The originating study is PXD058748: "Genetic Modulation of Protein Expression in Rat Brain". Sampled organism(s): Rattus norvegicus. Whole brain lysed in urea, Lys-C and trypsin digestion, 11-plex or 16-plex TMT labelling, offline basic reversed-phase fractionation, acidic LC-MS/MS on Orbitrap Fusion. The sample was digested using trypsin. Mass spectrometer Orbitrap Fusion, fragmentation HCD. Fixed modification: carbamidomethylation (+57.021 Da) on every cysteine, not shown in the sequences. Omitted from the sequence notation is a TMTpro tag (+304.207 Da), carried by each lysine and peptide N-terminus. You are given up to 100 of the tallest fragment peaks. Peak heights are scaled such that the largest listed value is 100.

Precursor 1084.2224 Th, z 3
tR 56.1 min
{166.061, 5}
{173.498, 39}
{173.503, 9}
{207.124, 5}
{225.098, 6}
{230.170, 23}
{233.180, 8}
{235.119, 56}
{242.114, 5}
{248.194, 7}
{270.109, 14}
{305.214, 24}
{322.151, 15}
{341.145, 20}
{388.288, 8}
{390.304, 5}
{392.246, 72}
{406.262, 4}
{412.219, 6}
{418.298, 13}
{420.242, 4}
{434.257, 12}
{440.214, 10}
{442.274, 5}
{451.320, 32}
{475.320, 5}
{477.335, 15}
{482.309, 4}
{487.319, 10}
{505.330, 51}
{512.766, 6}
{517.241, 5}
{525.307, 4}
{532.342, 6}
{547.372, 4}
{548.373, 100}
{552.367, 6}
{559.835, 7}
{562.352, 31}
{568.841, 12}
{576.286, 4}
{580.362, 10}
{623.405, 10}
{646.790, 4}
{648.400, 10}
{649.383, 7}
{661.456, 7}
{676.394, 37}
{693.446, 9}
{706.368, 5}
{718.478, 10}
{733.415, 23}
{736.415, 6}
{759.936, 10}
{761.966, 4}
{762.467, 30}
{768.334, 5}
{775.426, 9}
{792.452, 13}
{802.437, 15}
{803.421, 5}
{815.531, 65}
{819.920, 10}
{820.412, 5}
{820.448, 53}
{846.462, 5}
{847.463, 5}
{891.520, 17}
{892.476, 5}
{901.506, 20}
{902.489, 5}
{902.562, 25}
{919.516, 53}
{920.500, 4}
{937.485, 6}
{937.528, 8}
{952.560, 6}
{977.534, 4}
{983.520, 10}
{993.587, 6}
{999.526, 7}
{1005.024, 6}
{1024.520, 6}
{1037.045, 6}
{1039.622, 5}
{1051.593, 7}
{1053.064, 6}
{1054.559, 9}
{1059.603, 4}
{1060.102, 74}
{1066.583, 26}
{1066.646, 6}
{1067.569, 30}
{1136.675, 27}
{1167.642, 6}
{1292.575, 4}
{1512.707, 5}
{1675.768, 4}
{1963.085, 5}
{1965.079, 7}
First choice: LGSSSSNSSGGSAEYPGDAVPHSPGLPK (99%)
Formula: C127[13C]14H222N34[15N]4O49; Calculated monoisotopic mass: 3249.6399 Da; Matched intensity: 32%; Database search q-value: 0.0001; From protein: Pancreatic progenitor cell differentiation and proliferation factor (Ppdpf, Q5PR01); Neutral mass: 3249.645 Da; Residues whose order the peaks leave open: S6-N7, S9-E14, P16-V20
Peak identities: 242.114 [int(SPG)]; 270.109 [int(PGD)]; 305.214 [cleaved tag]; 322.151 [int(PHS)]; 341.145 [int(PGDA)]; 390.304 [a1]; 418.298 [b1]; 440.214 [int(PGDAV)]; 451.320 [y1]; 475.320 [b2]; 548.373 [y2]; 559.835 [y8-H2O++]; 562.352 [b3]; 568.841 [y8++]; 649.383 [b4]; 661.456 [y3]; 718.478 [y4]; 736.415 [b5]; 815.531 [y5]; 902.562 [y6]; 937.485 [b7]; 1005.024 [y17-NH3++]; 1024.520 [b8]; 1039.622 [y7]; 1136.675 [y8]; 1512.707 [b14]; 1675.768 [b15]